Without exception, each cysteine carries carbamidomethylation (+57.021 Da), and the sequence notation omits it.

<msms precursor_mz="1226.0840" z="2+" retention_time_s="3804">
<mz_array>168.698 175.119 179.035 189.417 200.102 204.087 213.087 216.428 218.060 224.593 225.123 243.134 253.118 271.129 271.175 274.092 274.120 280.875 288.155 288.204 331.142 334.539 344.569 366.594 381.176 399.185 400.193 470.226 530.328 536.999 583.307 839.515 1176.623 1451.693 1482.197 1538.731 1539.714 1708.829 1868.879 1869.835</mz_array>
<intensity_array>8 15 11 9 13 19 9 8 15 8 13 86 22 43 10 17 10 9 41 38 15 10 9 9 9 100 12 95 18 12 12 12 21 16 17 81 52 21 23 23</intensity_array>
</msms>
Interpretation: [Acetyl]-DLQAICGISCDELSSMVLELR - 0.99
Modifications: acetylation on the N-terminus | Chemical formula: C101H171N27O37S3 | Monoisotopic mass: 2450.1491 Da | Precursor mass error: +1.8 ppm | Backbone bonds with an ion: 11 of 20 | Protein match: Thrombospondin-1 (THBS1, P07996) | Measured neutral mass: 2450.153 Da | Order taken from the database: D1-L2, G7-I8, C10-D11, E12-V17, L18-E19
Peaks accounted for: 175.119: y_1 | 200.102: int QA | 218.060: int CG | 243.134: a_2 | 253.118: b_2-H2O | 271.129: b_2 | 271.175: y_2-NH3 | 274.120: int IC | 288.155: int LSS | 288.204: y_2 | 331.142: int ICG | 381.176: b_3-H2O | 399.185: b_3 | 470.226: b_4 | 530.328: y_4 | 583.307: b_5 | 1176.623: y_10 | 1451.693: y_12 | 1538.731: y_13 | 1708.829: y_15 | 1868.879: y_16

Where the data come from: Biological source: Homo sapiens. Recorded for this sample: health: Merkel cell carcinoma; material: extracellular vesicles (exosomes) from cell culture; strain: MCC13. The enzyme used for digestion was trypsin. Fragmentation was carried out by HCD.